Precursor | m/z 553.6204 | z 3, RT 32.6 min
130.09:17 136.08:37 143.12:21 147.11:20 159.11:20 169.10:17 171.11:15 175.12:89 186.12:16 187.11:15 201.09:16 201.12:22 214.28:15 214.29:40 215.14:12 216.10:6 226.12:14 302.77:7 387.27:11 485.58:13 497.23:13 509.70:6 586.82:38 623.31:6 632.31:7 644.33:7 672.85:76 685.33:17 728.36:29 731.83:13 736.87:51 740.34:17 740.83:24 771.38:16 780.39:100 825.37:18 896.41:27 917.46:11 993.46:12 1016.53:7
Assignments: 780.39 [y14 2+], 175.12 [y1], 672.85 [y12 2+], 736.87 [y13 2+], 586.82 [y10 2+], 728.36 [y13-NH3 2+], 159.11 [a2], 169.10 [b2-H2O], 771.38 [y14-H2O 2+], 187.11 [b2], 387.27 [y3], 917.46 [y8], 644.33 [y11 2+], 1016.53 [y9], 216.10 [SQ internal]
Peptide call: VSQGDRVSEGQELVR
Confidence: very strong, 99%
Runners-up: none in contention
PTMs: none; Formula: C67H115N23O26; Theoretical neutral mass: 1657.8384 Da; Matched intensity: 54%; Backbone bonds with an ion: 9 of 14; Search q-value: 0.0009; Neutral mass: 1657.839 Da; Residues the ladder does not order: S8-E12, L13-V14

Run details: Recorded for this sample: organism: Homo sapiens (ancient); material: dental calculus; extract: demineralized, SP3 protein extraction. The sample was digested using trypsin. MS/MS acquired on Q Exactive.